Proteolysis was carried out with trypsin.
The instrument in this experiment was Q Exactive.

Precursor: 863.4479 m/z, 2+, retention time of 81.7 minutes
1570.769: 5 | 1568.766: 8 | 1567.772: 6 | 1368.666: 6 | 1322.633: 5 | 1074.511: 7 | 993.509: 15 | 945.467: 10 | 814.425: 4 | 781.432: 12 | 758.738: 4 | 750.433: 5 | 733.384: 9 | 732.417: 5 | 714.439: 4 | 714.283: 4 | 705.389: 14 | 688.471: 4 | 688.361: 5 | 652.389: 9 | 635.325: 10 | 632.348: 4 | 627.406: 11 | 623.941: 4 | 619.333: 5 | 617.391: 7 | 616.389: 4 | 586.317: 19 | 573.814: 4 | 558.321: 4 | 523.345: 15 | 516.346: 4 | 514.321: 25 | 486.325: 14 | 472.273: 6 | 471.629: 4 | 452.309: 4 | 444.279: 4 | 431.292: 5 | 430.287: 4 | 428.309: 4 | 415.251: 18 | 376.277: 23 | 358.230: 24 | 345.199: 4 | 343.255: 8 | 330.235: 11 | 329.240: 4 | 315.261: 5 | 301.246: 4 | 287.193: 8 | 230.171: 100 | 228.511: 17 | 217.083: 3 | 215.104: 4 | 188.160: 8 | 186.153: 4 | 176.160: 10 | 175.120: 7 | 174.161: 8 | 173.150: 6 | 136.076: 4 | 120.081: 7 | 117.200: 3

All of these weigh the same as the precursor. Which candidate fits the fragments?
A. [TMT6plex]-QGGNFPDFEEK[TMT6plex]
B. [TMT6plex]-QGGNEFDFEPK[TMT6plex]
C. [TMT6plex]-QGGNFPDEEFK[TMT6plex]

C, [TMT6plex]-QGGNFPDEEFK[TMT6plex].

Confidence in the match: 99%
What each peak is: 120.081 (Imm-F), 230.171 (intact tag), 330.235 (a1), 358.230 (b1), 376.277 (y1), 415.251 (b2), 444.279 (a3), 472.273 (b3), 523.345 (y2), 558.321 (a4), 586.317 (b4), 652.389 (y3), 705.389 (a5), 733.384 (b5), 781.432 (y4), 945.467 (b7), 993.509 (y6), 1074.511 (b8), 1368.666 (y10)